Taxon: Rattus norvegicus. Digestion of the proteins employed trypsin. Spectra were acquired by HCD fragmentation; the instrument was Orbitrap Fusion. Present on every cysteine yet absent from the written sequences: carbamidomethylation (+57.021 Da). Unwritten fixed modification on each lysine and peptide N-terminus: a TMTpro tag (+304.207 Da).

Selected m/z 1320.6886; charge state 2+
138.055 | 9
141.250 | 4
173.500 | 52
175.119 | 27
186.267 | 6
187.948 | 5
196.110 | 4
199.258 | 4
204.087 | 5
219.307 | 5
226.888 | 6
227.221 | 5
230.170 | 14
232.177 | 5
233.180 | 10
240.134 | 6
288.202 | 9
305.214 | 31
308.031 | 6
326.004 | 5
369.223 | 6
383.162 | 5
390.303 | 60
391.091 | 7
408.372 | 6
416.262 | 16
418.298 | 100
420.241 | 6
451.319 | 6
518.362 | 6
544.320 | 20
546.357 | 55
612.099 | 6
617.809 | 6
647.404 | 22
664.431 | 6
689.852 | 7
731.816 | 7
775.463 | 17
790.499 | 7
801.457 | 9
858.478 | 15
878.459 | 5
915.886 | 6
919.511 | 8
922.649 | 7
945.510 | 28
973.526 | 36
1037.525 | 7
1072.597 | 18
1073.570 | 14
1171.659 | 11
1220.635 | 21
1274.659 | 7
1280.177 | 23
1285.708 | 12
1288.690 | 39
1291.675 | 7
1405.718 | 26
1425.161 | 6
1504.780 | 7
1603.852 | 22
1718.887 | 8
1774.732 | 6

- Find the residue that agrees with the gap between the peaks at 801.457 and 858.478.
  The gap is 57.021, which matches glycine (G), residue mass 57.021.

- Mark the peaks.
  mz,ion
175.12,y1
288.20,y2
305.21,intact tag
390.30,a1
416.26,y4
418.30,b1
518.36,a2
544.32,y5
546.36,b2
647.40,b3
775.46,b4
801.46,y8
858.48,y9
945.51,y10
973.53,b6-CH4SO
1037.53,b6
1072.60,b7-CH4SO
1073.57,y11
1171.66,b8-CH4SO
1220.64,y12
1274.66,y13-NH3
1285.71,b9-CH4SO
1288.69,parent-CH4SO++
1291.68,y13
1405.72,y14
1504.78,y15
1603.85,y16
1718.89,y17

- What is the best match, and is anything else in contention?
  IQTQM(+15.99)DVVNAFQSGGSIQGALR (firm)

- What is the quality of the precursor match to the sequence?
  By calculation the m/z is 1320.6904, which means an error of -1.3 ppm.